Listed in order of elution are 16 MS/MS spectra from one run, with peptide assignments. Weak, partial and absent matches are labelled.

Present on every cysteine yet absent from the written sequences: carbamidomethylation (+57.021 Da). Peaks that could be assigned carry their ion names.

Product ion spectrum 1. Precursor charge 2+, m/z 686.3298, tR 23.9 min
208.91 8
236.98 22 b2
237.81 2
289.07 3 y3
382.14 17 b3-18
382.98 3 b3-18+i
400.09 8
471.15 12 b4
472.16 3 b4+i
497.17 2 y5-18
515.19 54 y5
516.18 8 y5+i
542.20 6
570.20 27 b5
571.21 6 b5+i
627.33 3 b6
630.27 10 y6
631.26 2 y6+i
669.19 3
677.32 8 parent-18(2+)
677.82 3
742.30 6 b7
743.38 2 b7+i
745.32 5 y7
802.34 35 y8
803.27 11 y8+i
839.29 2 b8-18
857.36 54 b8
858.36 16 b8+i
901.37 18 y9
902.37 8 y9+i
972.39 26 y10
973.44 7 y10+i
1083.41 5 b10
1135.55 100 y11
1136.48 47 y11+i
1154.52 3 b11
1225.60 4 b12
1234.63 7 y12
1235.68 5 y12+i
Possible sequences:
1) HVYAVGDDPEAAK (prob. 0.99)

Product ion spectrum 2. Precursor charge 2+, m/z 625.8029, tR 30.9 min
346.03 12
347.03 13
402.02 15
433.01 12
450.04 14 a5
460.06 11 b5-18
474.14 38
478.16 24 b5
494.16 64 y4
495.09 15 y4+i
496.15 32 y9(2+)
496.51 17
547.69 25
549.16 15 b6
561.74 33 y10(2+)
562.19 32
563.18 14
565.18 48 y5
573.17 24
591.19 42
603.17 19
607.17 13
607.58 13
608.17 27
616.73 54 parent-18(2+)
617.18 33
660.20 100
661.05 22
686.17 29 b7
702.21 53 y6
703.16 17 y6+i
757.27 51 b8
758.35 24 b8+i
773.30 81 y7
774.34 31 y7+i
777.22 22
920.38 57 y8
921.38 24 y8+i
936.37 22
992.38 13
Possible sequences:
1) GAMAFAHAPYSK (prob. 0.99)

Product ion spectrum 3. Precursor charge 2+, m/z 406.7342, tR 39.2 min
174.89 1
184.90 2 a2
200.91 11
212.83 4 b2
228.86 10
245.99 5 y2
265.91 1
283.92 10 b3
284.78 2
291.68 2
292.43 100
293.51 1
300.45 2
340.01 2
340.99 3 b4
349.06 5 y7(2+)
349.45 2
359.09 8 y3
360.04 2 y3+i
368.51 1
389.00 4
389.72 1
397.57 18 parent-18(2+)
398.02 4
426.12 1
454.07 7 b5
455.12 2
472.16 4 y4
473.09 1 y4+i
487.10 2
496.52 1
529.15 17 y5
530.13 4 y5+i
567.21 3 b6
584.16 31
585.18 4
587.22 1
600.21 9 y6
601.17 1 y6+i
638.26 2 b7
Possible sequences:
1) DPAGLLAR (prob. 0.95)

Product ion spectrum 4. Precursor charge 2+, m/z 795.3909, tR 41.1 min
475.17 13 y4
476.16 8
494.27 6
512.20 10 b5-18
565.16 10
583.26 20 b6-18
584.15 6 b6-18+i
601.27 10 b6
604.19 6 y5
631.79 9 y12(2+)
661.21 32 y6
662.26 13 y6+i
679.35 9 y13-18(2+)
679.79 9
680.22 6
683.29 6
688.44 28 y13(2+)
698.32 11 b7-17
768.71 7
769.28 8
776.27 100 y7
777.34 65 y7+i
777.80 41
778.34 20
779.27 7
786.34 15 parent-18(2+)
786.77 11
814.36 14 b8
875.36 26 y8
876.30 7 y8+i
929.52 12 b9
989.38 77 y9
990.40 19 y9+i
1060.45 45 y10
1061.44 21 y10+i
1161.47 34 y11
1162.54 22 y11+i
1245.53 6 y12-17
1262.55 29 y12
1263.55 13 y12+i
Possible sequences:
1) LTITTANVDGEDNAR (prob. 0.99)

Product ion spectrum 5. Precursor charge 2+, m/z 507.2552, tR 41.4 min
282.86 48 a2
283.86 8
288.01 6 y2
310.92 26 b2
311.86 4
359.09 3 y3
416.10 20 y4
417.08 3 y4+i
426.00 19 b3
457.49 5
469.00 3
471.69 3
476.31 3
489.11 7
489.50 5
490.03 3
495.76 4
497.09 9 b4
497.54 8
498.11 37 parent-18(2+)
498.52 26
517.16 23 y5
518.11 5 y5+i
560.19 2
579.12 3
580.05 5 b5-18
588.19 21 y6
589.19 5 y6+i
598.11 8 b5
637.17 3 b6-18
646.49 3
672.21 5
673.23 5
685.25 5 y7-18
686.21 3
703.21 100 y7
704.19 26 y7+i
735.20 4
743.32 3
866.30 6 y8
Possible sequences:
1) FYDATGALR (prob. 0.99)

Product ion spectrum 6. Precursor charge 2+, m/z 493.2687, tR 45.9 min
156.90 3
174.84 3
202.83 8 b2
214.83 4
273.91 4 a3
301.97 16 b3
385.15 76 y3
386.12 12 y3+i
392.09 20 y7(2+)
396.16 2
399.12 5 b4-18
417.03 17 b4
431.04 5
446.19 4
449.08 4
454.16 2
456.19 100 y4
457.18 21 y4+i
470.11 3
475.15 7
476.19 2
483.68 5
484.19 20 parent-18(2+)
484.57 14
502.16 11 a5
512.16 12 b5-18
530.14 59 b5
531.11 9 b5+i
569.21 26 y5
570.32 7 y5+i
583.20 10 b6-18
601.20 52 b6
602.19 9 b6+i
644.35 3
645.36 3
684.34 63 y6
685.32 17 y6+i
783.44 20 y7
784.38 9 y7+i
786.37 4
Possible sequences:
1) SDVDLAPLR (prob. 0.99)

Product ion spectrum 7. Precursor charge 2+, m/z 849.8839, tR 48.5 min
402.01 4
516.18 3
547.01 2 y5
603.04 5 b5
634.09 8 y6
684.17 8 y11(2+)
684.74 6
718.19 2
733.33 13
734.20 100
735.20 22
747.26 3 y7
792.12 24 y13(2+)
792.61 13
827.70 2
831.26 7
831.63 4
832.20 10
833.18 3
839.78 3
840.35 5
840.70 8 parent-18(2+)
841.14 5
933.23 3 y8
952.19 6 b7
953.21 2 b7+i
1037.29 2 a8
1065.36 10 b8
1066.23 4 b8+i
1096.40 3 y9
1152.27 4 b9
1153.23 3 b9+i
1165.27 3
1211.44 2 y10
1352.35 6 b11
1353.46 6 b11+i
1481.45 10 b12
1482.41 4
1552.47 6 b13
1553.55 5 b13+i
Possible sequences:
1) DTDRDYWLSAEEAK (prob. 0.99)

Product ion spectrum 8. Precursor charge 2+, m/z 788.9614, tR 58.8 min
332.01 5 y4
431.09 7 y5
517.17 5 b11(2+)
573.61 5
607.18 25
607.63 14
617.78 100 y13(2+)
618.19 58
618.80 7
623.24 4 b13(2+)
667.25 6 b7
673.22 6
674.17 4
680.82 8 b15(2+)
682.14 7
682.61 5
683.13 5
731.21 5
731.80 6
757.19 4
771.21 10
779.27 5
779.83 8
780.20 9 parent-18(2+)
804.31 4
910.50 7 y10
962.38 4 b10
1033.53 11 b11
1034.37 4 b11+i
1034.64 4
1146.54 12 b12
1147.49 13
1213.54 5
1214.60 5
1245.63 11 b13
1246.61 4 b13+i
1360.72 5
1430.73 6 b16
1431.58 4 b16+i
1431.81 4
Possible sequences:
1) GLGDPARPVVAIVGGAK (prob. 0.99)

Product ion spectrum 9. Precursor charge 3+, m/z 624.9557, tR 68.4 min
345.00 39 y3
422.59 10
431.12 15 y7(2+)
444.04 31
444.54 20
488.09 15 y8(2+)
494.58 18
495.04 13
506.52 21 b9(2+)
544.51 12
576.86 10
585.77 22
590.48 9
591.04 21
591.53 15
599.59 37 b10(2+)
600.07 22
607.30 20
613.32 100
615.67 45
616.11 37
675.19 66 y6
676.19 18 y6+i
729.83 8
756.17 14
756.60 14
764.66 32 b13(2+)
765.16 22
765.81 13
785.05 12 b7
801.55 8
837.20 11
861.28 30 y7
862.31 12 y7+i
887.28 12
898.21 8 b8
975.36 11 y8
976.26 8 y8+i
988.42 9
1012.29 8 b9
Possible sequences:
1) EHMGGICLNWGCIPTK (prob. 0.90)

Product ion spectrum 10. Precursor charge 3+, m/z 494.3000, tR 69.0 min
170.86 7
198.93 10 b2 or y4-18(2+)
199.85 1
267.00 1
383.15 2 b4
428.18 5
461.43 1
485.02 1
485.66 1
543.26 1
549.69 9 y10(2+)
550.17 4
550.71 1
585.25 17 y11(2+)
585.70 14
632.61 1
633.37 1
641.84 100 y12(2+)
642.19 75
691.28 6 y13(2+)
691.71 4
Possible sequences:
1) VVIALTYIHGIGPK (prob. 0.90)

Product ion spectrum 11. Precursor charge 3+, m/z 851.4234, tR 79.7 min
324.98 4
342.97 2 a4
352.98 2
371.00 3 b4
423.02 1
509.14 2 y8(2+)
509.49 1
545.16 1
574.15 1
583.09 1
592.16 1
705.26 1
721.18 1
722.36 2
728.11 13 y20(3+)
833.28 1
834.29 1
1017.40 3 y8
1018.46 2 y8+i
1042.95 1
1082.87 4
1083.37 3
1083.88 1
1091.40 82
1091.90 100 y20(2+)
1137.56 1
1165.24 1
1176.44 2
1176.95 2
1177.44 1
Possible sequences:
1) EAGIPGTDLAGVHDAMPYLVQQNR (prob. 0.60)
2) another sequence or form (prob. 0.40)

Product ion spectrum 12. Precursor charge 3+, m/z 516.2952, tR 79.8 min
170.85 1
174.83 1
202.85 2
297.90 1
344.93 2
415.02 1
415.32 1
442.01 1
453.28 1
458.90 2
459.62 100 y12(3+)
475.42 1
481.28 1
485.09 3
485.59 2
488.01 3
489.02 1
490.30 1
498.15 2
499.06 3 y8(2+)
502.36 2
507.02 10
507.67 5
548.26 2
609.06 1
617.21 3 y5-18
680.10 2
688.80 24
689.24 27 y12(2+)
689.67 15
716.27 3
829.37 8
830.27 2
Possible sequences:
1) GIPALVLTFEPHPR (prob. 0.90)

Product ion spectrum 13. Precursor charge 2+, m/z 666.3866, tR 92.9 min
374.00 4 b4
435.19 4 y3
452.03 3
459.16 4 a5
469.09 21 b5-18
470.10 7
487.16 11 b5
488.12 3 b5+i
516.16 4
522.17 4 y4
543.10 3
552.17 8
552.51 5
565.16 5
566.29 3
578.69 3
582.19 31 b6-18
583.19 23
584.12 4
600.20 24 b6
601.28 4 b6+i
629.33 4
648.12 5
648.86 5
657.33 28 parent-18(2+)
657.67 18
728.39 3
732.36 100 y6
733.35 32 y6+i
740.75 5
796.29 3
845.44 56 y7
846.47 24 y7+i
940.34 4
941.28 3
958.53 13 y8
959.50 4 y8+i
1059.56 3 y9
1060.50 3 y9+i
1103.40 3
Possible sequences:
1) TGNTLLPISFLR (prob. 0.99)

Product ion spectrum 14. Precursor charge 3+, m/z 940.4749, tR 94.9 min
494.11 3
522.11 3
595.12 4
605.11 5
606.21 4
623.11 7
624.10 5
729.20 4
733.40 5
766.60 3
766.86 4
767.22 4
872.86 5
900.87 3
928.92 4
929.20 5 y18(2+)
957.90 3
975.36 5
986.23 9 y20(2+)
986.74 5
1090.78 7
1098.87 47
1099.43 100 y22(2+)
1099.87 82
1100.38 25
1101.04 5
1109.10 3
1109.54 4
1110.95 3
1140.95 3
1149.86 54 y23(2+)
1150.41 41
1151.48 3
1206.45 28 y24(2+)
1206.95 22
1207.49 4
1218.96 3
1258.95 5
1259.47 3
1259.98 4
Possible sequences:
1) GFGFITPEGGGQDVFVHVSALQSGGSLR (prob. 0.90)

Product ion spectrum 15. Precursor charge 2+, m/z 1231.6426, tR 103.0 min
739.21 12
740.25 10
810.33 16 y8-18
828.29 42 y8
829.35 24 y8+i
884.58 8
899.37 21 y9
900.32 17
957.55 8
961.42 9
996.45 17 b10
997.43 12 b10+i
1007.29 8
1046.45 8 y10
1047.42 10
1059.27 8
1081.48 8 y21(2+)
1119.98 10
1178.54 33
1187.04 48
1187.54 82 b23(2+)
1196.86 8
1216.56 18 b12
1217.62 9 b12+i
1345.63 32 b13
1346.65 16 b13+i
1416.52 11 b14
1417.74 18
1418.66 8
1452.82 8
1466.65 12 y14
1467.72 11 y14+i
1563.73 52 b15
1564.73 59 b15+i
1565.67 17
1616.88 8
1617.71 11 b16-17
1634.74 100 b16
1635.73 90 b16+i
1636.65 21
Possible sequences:
1) ITSKPVADALGYEAFAPESVLNVA (prob. 0.90)

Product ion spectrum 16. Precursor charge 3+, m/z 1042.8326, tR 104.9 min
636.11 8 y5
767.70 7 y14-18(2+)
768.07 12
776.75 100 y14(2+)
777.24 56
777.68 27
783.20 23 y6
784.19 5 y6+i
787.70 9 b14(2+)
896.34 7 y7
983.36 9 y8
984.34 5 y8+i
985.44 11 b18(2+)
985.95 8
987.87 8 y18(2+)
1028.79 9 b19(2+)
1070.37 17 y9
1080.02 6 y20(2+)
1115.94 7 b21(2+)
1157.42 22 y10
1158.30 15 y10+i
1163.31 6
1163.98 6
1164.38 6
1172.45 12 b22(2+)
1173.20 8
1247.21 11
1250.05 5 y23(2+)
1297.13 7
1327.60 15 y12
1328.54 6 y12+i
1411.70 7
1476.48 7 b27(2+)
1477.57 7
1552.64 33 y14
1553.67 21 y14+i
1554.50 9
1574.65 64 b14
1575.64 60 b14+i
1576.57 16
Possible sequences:
1) YSDFDEVLALHNAVPQGLSSSIFTNDMR (prob. 0.90)

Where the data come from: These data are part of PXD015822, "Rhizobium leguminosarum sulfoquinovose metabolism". Species sampled: Rhizobium cf. leguminosarum. Recorded for this sample: material: whole cell lysate; treatment: sulfoquinovose. The proteins had been digested by trypsin. Fragmentation by CID; spectra measured on LTQ Orbitrap Elite. Expect fragment mass errors of up to 0.5 m/z.